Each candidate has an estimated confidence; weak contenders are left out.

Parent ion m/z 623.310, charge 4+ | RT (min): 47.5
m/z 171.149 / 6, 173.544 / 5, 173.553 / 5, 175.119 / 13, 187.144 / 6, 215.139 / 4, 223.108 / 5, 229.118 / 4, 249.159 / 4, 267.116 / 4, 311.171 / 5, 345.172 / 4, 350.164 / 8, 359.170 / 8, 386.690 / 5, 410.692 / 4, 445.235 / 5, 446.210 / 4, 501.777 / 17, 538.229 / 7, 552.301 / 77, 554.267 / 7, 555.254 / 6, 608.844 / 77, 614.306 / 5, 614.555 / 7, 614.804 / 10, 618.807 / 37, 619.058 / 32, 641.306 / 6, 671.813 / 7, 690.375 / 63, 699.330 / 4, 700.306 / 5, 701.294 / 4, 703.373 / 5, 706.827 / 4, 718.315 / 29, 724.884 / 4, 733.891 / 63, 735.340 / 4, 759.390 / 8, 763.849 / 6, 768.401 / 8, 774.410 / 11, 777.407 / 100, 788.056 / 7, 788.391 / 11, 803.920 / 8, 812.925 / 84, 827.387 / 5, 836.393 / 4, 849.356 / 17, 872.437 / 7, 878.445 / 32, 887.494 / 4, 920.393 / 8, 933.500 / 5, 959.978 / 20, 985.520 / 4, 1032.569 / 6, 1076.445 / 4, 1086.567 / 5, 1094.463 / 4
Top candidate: QSNNKYMASSYLTLTARAWER [near certain, 99%]
Elemental formula: C108H168N32O34S
Theoretical neutral mass: 2489.2121 Da
Backbone bonds with an ion: 12 of 20
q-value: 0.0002
Ion assignments: y1 (175.119), LT-CO internal (187.144), LT internal (215.139), b6-H2O²⁺ (359.170), y7²⁺ (445.235), y8²⁺ (501.777), y9²⁺ (552.301), b5-H2O (554.267), b5-NH3 (555.254), y10²⁺ (608.844), prec-H2O⁴⁺ (618.807), prec-NH3⁴⁺ (619.058), y11²⁺ (690.375), b6-NH3 (718.315), y12-H2O²⁺ (724.884), y12²⁺ (733.891), b6 (735.340), y13-H2O²⁺ (768.401), y13²⁺ (777.407), y20³⁺ (788.056), y20³⁺ isotope (788.391), y14-H2O²⁺ (803.920), y14²⁺ (812.925), b7-NH3 (849.356), y7-NH3 (872.437), y15²⁺ (878.445), b8-NH3 (920.393), y16²⁺ (959.978), y8-NH3 (985.520), y9-NH3 (1086.567), b10-NH3 (1094.463)

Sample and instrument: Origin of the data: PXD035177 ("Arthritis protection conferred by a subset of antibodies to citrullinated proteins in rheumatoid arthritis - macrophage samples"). The sample was prepared from Mus musculus. Conditions of this sample: material: macrophage protein extract; treatment: LPS stimulation overnight; dose: 500 ng/ml LPS; extract: immunoprecipitation with biotinylated monoclonal antibody. The digest was prepared with trypsin. Instrument: Orbitrap Fusion Lumos; fragmentation: HCD.